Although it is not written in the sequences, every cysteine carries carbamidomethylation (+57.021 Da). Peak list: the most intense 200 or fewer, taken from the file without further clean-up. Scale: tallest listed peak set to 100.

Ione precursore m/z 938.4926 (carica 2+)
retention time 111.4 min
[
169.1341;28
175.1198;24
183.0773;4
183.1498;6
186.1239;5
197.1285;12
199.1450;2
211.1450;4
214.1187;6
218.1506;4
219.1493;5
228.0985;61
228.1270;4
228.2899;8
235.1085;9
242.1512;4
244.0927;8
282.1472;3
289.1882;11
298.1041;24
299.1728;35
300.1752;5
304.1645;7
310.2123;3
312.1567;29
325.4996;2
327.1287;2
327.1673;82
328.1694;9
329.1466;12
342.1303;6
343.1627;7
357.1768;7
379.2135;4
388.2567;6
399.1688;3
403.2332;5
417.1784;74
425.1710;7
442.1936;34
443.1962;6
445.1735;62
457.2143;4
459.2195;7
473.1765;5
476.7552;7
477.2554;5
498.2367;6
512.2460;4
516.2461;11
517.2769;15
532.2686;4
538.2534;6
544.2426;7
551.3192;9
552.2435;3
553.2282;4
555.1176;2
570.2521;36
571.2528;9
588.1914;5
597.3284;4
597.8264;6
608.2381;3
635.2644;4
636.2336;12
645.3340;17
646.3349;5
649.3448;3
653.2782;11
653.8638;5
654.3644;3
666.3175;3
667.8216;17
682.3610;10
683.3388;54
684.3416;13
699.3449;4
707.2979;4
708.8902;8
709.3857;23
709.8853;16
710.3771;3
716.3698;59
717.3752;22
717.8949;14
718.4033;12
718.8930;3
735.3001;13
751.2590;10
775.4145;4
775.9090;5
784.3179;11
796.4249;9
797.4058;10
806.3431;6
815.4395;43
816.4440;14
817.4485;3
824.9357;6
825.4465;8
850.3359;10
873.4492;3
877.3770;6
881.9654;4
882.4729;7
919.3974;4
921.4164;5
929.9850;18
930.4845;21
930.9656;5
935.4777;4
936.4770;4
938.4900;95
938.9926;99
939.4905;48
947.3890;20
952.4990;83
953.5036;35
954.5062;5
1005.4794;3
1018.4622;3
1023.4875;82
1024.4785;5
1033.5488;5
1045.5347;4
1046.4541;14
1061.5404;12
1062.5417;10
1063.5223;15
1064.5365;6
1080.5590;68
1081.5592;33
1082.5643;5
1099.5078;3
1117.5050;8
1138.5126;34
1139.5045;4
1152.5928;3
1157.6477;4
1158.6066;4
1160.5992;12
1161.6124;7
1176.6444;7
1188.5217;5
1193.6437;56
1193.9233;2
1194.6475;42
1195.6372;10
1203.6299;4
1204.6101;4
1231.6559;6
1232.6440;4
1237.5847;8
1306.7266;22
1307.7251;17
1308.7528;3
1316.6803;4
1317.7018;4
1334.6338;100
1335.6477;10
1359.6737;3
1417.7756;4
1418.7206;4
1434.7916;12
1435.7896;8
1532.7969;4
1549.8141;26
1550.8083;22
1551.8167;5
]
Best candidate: [+42.0106]-ANVDQLLQHVAQNVER
Probability correct: 99%
Molecular formula: C79H130N26O27
Error: +5.7 ppm
Share of listed intensity explained: 63%
Bond coverage: 15 of 15
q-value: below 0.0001
Taxon: Bombyx mori
Explained peaks:
175.1198 → y1
186.1239 → NV-CO internal
214.1187 → NV internal
228.0985 → b2
242.1512 → QL internal
244.0927 → DQ internal
299.1728 → a3
300.1752 → a3 isotope
304.1645 → y2
327.1673 → b3
328.1694 → b3 isotope
329.1466 → NVD internal
343.1627 → VDQ internal
357.1768 → DQL internal
403.2332 → y3
425.1710 → b4-NH3
442.1936 → b4
443.1962 → b4 isotope
476.7552 → y8++
477.2554 → y8++ isotope
517.2769 → y4
532.2686 → y9-NH3++
552.2435 → b5-H2O
553.2282 → b5-NH3
570.2521 → b5
571.2528 → b5 isotope
597.3284 → y10++
645.3340 → y5
646.3349 → y5 isotope
653.8638 → y11++
654.3644 → y11++ isotope
666.3175 → b6-NH3
683.3388 → b6
684.3416 → b6 isotope
699.3449 → y6-NH3
708.8902 → y12-H2O++
709.3857 → y12-NH3++
709.8853 → y12-NH3++ isotope
716.3698 → y6
717.3752 → y6 isotope
717.8949 → y12++
718.4033 → y12++ isotope
775.4145 → y13++
775.9090 → y13++ isotope
796.4249 → b7
815.4395 → y7
816.4440 → y7 isotope
817.4485 → y7 2nd isotope
824.9357 → y14++
873.4492 → y15-NH3++
881.9654 → y15++
882.4729 → y15++ isotope
929.9850 → p-NH3++
930.4845 → p-NH3++ isotope
935.4777 → y8-NH3
936.4770 → y8-NH3 isotope
938.4900 → p++
938.9926 → p++ isotope
939.4905 → p++ 2nd isotope
952.4990 → y8
953.5036 → y8 isotope
954.5062 → y8 2nd isotope
1033.5488 → a9
1061.5404 → b9
1062.5417 → b9 isotope
1063.5223 → y9-NH3
1080.5590 → y9
1081.5592 → y9 isotope
1082.5643 → y9 2nd isotope
1160.5992 → b10
1161.6124 → b10 isotope
1193.6437 → y10
1194.6475 → y10 isotope
1231.6559 → b11
1306.7266 → y11
1307.7251 → y11 isotope
1434.7916 → y12
1435.7896 → y12 isotope
1532.7969 → y13-NH3
1549.8141 → y13
1550.8083 → y13 isotope
1551.8167 → y13 2nd isotope

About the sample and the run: The sample material stems from Bombyx mori. The proteins were cleaved with trypsin. Recorded with HCD fragmentation (instrument: Orbitrap Exploris 480).